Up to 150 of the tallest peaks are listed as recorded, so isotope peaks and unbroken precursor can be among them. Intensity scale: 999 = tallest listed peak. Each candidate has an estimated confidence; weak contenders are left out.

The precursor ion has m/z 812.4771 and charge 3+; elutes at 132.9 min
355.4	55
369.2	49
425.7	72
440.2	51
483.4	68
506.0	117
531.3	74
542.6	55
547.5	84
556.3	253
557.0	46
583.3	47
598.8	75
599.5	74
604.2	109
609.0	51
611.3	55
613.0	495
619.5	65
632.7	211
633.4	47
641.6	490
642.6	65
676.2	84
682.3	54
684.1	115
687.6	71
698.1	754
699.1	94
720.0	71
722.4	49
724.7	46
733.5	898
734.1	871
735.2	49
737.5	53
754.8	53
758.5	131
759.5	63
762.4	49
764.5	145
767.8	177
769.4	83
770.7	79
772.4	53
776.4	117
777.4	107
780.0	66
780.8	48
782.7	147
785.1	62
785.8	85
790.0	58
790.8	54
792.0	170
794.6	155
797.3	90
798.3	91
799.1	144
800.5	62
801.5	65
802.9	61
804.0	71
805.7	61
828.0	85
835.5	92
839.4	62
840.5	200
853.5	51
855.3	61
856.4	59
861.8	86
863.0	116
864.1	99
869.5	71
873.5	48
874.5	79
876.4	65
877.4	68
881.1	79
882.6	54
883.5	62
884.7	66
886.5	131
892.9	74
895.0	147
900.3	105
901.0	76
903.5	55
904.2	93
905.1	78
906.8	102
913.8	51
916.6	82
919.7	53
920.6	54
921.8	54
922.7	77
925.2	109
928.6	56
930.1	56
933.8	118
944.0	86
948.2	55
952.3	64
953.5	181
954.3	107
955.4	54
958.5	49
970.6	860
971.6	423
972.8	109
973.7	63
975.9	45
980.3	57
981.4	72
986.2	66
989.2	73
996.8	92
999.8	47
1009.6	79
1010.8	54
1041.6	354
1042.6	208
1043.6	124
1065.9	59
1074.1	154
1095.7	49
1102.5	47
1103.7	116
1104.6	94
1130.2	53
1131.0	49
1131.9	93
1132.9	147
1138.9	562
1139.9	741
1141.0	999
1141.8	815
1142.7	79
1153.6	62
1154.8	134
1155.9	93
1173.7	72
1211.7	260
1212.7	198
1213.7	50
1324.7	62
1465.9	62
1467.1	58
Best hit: (tmtpro)-K(tmtpro)IC(cam)TIGIAPWGVIENR (prob. 0.99)
Modified residues: a TMTpro tag on the N-terminus, a TMTpro tag on K1 and carbamidomethylation on C3; Formula: C98[13C]14H185N25[15N]4O28S; Monoisotopic mass: 2434.4016 Da; Precursor mass error: +3.2 ppm; Backbone bonds with an ion: 10 of 15; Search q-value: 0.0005; From protein: Transient receptor potential cation channel subfamily M member 7 (TRPM7, Q96QT4); Protein positions: 198-213; Protein's organism: Homo sapiens; Residues whose order the peaks leave open: I2-C3, W10-V12, I13-E14, N15-R16
Fragment assignments: b3++ (506.0), y4 (531.3), b5++ (613.0), b6++ (641.6), b7++ (698.1), b8++ (733.5), b1 (737.5), y7 (873.5), b12++ or y8-NH3 (953.5), y8 (970.6), y8 isotope (971.6), y9 (1041.6), y9 isotope (1042.6), b14++ (1074.1), y10 (1154.8), y10 isotope (1155.9), y11 (1211.7), y11 isotope (1212.7), y12 (1324.7), b8 (1465.9), b8 isotope (1467.1)

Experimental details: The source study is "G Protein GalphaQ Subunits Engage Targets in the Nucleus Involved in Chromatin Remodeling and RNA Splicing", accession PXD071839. Species: Homo sapiens. The protease used was trypsin. The instrument in this experiment was Orbitrap Fusion; ions were fragmented by CID. Fragments were measured at unit resolution, so match them within 0.5 m/z.